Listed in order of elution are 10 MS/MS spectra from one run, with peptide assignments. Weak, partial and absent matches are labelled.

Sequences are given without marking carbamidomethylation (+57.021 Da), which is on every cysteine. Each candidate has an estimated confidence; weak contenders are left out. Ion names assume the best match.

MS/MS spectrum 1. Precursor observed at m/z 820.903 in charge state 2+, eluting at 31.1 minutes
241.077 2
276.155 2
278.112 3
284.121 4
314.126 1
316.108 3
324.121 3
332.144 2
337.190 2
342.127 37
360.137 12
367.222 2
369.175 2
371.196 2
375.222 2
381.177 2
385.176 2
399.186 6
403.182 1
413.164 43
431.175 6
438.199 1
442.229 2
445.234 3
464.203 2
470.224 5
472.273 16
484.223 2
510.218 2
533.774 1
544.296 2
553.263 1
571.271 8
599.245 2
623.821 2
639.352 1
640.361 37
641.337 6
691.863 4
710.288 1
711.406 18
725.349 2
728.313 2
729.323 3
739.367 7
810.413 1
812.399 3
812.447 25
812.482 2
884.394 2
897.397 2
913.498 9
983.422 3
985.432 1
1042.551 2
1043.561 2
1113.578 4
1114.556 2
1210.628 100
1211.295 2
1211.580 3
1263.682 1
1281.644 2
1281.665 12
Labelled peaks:
- y2, 276.16
- y3, 375.22
- y4, 472.27
- y6, 640.36
- y7, 711.41
- y8, 812.45
- y9, 913.50
- y10, 1042.55
- y11, 1113.58
- y12, 1210.63
- y13, 1281.67
- y13(2+), 641.34
- y14(2+), 691.86
- b3, 360.14
- b4, 431.18
- b7, 728.31
- b3-18, 342.13
- b4-18, 413.16
- b5-18, 510.22
- b7-18, 710.29
- b10-18, 983.42
- a3, 332.14
- a4, 403.18
- prec-17(2+), 812.40
- int. APAE, 369.18
- int. ETAP, 399.19
- int. PAETTA, 571.27
- y10 M+1, 1043.56
Top candidate: [Acetyl]-SETAPAETTAPAPVEK
Confidence: near certain
Calculated mass: 1639.7941 Da
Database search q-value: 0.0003
Protein match: Histone H1.5 (H1-5, D3ZBN0)

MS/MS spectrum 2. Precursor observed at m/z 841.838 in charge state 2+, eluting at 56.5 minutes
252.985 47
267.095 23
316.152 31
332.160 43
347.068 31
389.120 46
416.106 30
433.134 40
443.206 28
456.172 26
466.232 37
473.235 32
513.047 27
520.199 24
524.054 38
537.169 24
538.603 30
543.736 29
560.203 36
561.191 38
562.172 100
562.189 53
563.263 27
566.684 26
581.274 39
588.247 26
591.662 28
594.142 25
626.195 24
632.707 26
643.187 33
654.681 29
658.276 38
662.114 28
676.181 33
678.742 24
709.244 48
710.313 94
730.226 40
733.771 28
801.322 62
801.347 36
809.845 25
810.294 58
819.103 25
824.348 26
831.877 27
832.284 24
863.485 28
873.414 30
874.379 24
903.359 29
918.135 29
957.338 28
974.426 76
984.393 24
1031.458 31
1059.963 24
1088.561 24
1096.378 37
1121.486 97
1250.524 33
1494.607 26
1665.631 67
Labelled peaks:
- y3, 466.23
- y4, 581.27
- y5, 710.31
- y7, 974.43
- y8, 1121.49
- y9, 1250.52
- b3, 433.13
- b4, 562.19
- b5, 709.24
- b6, 810.29
- y4-18, 563.26
- b3-17, 416.11
- int. ENEF, 520.20
Top candidate: [Acetyl]-M[Oxidation]ENEFTYEDYQR
Confidence: near certain
Calculated mass: 1681.6566 Da
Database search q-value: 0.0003
Protein match: Purine nucleoside phosphorylase (Pnp, P85973)

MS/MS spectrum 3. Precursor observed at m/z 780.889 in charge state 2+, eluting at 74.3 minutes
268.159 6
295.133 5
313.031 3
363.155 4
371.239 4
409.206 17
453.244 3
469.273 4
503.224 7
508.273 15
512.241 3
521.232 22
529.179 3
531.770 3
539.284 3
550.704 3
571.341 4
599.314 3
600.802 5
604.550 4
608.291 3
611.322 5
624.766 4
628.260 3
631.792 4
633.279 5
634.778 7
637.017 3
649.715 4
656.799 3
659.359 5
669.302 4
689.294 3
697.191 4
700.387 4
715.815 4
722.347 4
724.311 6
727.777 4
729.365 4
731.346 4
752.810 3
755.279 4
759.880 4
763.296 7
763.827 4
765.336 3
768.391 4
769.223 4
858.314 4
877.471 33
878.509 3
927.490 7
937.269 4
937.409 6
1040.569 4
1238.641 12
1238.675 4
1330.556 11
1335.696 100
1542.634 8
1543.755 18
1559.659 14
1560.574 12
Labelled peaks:
- y3, 409.21
- y4, 508.27
- y8, 877.47
- y11, 1238.64
- y12, 1335.70
- b5, 521.23
- b5-18, 503.22
- b9-17, 937.41
Top candidate: [Gln->pyro-Glu]-QNPPTYGNVVVFDK
Confidence: very likely
Calculated mass: 1559.7620 Da
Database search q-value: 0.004
Protein match: Complement C1q subcomponent subunit A (C1qa, P31720)

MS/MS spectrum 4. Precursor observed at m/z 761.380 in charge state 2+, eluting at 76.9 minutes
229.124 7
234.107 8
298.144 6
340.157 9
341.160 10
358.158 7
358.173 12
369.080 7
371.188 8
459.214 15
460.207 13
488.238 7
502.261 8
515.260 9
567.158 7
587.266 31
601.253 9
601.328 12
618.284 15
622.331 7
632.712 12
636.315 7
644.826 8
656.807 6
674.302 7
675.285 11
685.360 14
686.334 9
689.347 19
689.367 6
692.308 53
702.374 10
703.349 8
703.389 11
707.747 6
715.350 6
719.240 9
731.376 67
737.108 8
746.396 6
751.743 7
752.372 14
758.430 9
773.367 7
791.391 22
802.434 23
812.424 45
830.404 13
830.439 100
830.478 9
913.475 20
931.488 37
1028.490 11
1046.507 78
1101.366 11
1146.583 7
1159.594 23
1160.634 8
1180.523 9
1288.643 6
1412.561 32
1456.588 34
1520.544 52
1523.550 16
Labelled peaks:
- y2, 234.11
- y6, 692.31
- y7, 791.39
- b3, 358.17
- b5, 618.28
- b6, 731.38
- b7, 830.44
- b8, 931.49
- b9, 1046.51
- b10, 1159.59
- b11, 1288.64
- y4-17, 459.21
- y6-18, 674.30
- y6-17, 675.29
- y7-18, 773.37
- y10-18, 1146.58
- b3-18, 340.16
- b5-17, 601.25
- b7-18, 812.42
- b8-18, 913.48
- b9-18, 1028.49
- prec-18(2+), 752.37
- int. DLE, 358.16
- int. QPYL, 502.26
- int. PYLVTD, 689.35
Top candidate: QTQPYLVTDLEQS
Confidence: near certain
Calculated mass: 1520.7359 Da
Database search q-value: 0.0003
Protein match: Apoptosis-associated speck-like protein containing a CARD (Pycard, Q8CHK8)

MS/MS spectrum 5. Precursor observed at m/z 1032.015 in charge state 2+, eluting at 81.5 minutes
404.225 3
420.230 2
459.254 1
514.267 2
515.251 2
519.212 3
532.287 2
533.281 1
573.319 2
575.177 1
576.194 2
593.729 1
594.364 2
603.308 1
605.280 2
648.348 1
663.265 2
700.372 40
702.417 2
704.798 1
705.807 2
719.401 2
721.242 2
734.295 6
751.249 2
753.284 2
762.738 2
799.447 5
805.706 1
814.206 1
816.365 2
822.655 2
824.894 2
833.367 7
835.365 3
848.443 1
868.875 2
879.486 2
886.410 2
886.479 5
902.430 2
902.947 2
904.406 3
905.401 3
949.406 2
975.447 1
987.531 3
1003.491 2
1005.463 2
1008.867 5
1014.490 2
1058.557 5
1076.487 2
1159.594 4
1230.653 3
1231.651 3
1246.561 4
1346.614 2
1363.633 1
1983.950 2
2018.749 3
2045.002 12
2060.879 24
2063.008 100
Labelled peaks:
- y4, 404.23
- y5, 532.29
- y7, 700.37
- y8, 799.45
- y9, 886.48
- y10, 987.53
- y11, 1058.56
- y12, 1159.59
- y13, 1230.65
- y20(2+), 975.45
- b4, 519.21
- b6, 663.27
- b7, 734.30
- b8, 833.37
- b9, 904.41
- b10, 1005.46
- b11, 1076.49
- b14, 1363.63
- y5-18, 514.27
- y5-17, 515.25
- b9-18, 886.41
- b13-18, 1246.56
- prec, 2063.01
- b9 M+1, 905.40
- y13 M+1, 1231.65
Top candidate: IM[Oxidation]EESGAVATATSVPAQGTAR
Confidence: near certain
Calculated mass: 2062.0001 Da
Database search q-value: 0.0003
Protein match: Apoptosis-associated speck-like protein containing a CARD (Pycard, Q8CHK8)

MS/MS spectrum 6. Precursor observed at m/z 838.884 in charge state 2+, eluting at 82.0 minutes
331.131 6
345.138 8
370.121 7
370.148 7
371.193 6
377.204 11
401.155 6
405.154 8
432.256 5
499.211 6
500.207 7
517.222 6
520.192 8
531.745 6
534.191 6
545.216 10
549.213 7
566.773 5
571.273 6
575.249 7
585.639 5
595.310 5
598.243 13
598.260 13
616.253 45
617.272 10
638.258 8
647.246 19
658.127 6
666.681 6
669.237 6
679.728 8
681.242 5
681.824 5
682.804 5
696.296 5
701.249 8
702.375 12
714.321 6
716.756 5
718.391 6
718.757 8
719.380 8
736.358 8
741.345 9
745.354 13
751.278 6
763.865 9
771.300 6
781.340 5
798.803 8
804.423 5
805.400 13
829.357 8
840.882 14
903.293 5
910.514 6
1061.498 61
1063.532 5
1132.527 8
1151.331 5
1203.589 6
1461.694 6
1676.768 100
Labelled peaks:
- y4, 432.26
- y8, 804.42
- y10, 1061.50
- y11, 1132.53
- y11(2+), 566.77
- y12, 1203.59
- b3, 345.14
- b5, 545.22
- b6, 616.25
- b6-18, 598.24
- b7-17, 696.30
- a5, 517.22
Top candidate: SQEEAAPCSPTSSLGR
Confidence: very likely
Calculated mass: 1675.7472 Da
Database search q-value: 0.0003

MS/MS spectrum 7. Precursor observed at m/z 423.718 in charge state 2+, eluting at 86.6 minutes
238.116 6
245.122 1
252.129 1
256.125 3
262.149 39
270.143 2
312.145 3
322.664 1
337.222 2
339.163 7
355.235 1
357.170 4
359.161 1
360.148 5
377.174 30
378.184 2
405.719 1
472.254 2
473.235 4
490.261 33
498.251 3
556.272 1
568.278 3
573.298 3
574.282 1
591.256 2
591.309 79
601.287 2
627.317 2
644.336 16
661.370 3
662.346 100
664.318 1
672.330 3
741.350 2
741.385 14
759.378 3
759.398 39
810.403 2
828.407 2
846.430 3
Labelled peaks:
- y5, 591.31
- y6, 662.35
- y7, 759.40
- b3, 256.13
- b6, 601.29
- b7, 672.33
- y5-17, 574.28
- b3-18, 238.12
- prec, 846.43
Top candidate: SPAHAHAR
Confidence: likely

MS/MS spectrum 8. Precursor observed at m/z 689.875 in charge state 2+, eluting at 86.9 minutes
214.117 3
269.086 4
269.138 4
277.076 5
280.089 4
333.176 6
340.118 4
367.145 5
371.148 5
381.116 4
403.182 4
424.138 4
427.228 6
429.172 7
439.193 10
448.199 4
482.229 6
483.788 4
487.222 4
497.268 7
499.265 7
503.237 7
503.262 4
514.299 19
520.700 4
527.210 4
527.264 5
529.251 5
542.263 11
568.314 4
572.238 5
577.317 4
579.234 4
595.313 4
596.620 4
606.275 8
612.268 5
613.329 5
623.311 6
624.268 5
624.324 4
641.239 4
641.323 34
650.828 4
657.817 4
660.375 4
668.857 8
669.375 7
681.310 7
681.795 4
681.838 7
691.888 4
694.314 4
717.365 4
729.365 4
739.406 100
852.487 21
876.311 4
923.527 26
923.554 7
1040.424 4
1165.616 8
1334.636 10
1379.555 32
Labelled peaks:
- y3, 333.18
- y5, 527.26
- y11, 1165.62
- b7, 739.41
- b8, 852.49
- b6-17, 623.31
Top candidate: RGESLPVLHGGEK
Confidence: very likely
Calculated mass: 1377.7365 Da
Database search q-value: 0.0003
Protein match: Alkaline ceramidase (Acer1, A0ABK0LZC2)

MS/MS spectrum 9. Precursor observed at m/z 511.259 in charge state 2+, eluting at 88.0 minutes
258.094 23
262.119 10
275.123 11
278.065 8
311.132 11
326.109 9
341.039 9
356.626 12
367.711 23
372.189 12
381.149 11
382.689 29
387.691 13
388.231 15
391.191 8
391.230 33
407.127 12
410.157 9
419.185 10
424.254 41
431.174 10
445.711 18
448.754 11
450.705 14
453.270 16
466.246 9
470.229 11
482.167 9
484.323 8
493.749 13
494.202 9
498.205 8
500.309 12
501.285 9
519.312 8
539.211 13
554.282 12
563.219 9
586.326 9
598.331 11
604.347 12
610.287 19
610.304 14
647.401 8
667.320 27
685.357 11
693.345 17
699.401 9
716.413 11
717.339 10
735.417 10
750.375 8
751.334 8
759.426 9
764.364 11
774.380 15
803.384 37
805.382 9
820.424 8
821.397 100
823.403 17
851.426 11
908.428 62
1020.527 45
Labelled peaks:
- y4, 466.25
- y6, 610.29
- y7, 667.32
- y8, 764.36
- y8(2+), 382.69
- y9, 821.40
- y10, 908.43
- y9-18, 803.38
- y10-18(2+), 445.71
Top candidate: LSGPGGSGSFR
Confidence: very likely
Calculated mass: 1020.4989 Da
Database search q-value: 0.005
Protein match: Internexin neuronal intermediate filament protein, alpha (Ina, G3V8Q2)

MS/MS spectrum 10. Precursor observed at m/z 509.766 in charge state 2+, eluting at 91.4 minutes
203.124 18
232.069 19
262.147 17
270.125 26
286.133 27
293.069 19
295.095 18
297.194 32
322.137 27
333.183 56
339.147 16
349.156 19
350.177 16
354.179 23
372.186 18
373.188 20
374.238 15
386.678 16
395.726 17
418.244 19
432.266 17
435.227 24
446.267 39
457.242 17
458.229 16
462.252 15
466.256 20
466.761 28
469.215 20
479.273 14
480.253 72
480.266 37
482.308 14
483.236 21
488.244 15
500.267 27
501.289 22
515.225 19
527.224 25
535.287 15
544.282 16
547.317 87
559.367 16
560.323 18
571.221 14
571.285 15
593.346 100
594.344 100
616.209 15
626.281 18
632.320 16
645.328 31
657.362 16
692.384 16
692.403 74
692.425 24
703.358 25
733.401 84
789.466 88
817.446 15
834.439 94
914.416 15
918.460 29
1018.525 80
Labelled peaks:
- y2, 262.15
- y3, 333.18
- y4, 480.25
- y5, 593.35
- y6, 692.40
- y7, 789.47
- y4-18, 462.25
- prec, 1018.53
Top candidate: NDPVLFASR
Confidence: very likely
Calculated mass: 1017.5243 Da
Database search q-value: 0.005
Protein match: Lysophosphatidylcholine acyltransferase 2 (Lpcat2, P0C1Q3)

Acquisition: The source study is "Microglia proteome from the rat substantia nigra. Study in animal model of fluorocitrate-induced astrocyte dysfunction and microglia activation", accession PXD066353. Taxonomy: Rattus norvegicus. Experimental condition: material: microglia sorted from substantia nigra; extract: tryptic peptides (SP3). The sample was digested using trypsin. MS instrument: timsTOF Pro 2.